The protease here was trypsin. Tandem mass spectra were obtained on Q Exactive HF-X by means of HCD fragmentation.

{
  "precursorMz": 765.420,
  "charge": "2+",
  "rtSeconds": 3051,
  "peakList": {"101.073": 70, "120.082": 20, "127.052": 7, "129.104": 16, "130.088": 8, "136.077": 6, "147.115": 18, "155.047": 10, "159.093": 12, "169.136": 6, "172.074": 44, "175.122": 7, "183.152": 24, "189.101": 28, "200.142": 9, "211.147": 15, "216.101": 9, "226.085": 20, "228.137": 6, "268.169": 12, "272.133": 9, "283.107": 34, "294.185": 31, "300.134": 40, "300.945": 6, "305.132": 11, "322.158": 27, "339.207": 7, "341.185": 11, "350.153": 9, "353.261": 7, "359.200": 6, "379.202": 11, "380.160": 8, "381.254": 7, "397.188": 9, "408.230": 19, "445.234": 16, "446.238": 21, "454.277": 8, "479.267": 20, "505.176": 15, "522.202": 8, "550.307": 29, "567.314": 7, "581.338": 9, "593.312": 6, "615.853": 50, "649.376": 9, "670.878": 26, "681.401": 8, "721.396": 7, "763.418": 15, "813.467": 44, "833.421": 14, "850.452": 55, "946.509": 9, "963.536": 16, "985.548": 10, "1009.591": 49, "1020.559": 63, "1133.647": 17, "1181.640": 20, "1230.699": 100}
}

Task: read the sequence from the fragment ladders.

Precursor (2+) at m/z 765.420: neutral mass 1528.825 Da.

Start at 19.018 (water plus a proton) and follow the y series from the C-terminus:
y1 147.115: +128.097 = K
y2 294.185: +147.070 = F
y3 408.230: +114.045 = N
y4 479.267: +71.037 = A
y5 550.307: +71.040 = A
y6 649.376: +99.069 = V
y7 763.418: +114.042 = N
y8 850.452: +87.034 = S
y9 963.536: +113.084 = L/I
y10 1020.559: +57.023 = G
y11 1133.647: +113.088 = L/I
y12 1230.699: +97.052 = P
Subtract the last y ion from the whole peptide (MH+): 299.13 = a gap, not read here

Here is the b series, read from the N-terminus and starting from a proton (1.007):
b2 172.074: +171.067 = possibly G + N
b3 300.134: +128.060 = Q
b4 397.188: +97.054 = P

Together the steps give (171.067 Da)QPLGLSNVAANFK, with each open stretch written as its mass. Each L may be isoleucine.

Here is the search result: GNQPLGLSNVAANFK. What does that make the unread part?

171.067 = GN (calculated 171.064)
The peptide's calculated mass is 1528.800 Da.

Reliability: 99%
Peaks accounted for: [(101.073, "immonium Q"), (120.082, "immonium F"), (129.104, "y1-18"), (130.088, "y1-17"), (147.115, "y1"), (155.047, "b2-17"), (172.074, "b2"), (183.152, "internal PL-28"), (211.147, "internal PL"), (268.169, "internal PLG"), (283.107, "b3-17"), (294.185, "y2"), (300.134, "b3"), (339.207, "internal QPL"), (380.160, "b4-17"), (381.254, "internal PLGL"), (397.188, "b4"), (408.230, "y3"), (479.267, "y4"), (550.307, "y5"), (615.853, "y12^2"), (649.376, "y6"), (670.878, "y13-18^2"), (763.418, "y7"), (833.421, "y8-17"), (850.452, "y8"), (946.509, "y9-17"), (963.536, "y9"), (1020.559, "y10"), (1133.647, "y11"), (1230.699, "y12")]
Probable co-eluting peptide: WYGDPVPNVIQSR (2+, m/z 765.90): y1 175.122, b2 350.153, b4 522.202, y7 813.467, y9 1009.591, y11 1181.640